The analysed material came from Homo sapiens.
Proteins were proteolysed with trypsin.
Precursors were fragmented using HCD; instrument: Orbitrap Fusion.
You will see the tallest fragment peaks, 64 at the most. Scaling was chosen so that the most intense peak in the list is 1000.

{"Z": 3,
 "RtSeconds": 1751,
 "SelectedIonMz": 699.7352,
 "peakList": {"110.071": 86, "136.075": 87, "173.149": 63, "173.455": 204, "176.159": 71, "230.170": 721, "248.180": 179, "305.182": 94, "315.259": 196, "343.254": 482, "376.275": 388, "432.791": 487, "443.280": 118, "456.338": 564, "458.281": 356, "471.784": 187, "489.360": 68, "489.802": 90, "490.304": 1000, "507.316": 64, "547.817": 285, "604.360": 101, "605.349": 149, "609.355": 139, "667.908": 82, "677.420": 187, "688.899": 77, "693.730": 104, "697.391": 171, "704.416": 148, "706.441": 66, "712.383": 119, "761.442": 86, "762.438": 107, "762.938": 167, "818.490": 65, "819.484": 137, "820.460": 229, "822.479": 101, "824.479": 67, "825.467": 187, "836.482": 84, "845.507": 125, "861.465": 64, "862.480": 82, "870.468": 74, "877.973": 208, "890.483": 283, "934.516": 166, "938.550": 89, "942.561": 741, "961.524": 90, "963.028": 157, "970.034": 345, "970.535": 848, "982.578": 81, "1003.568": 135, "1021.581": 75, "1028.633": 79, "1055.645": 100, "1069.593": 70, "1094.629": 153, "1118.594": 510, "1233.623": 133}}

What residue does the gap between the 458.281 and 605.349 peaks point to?
Delta = 147.068; match: phenylalanine (F) (residue mass 147.068).

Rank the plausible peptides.
[+229.1629]-IDFVGELN[+0.9840]DK[+229.1629]MK[+229.1629]
Estimated confidence: near certain, 99%
Lower-ranked matches: -

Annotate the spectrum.
230.170	cleaved tag
315.259	a1
343.254	b1
376.275	y1
432.791	y3(2+)
458.281	b2
490.304	y4(2+)
507.316	y2
547.817	y5(2+)
604.360	y6(2+)
605.349	b3
693.730	precursor-18(3+)
697.391	y8(2+)
704.416	b4
761.442	b5
820.460	y10(2+)
861.465	b11(2+)
877.973	y11(2+)
890.483	b6
1003.568	b7
1094.629	y5
1118.594	b8
1233.623	b9

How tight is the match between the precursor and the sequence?
Referenced to the computed m/z of 699.7338, the error is +2.0 ppm.